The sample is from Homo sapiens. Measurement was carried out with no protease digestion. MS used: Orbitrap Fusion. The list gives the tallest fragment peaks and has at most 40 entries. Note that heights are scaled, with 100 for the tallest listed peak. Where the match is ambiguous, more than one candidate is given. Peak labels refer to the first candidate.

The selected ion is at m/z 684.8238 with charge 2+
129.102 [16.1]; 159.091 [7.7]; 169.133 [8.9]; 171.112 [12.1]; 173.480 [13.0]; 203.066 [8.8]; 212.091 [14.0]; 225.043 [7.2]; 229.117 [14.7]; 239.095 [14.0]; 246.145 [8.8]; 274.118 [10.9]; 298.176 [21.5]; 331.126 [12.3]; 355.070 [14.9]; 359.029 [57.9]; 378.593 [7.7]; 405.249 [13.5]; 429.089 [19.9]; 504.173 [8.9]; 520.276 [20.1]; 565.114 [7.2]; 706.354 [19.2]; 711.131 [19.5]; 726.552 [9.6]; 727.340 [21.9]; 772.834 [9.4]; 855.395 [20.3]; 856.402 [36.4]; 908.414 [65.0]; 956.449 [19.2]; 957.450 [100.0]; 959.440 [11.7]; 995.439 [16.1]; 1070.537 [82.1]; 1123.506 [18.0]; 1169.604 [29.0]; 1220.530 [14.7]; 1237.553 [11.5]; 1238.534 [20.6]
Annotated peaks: b7 = 908.414, b4 = 520.276, b5 = 706.354, b9 = 1123.506, b8 = 995.439, b10-NH3 = 1220.530, y2-NH3 = 229.117, b3 = 405.249, DSQ internal = 331.126, b10 = 1237.553, DWSD internal = 504.173, y2 = 246.145, immonium W = 159.091
Candidates, best first:
  KLYDWSDSQNL (99%)
Modifications: none; Elemental formula: C61H89N15O21; Theoretical neutral mass: 1367.6357 Da; Matched intensity: 27%; Backbone bonds with an ion: 7 of 10; Measured neutral mass: 1367.633 Da; Stretches of unproven order: K1-Y3, S6-D7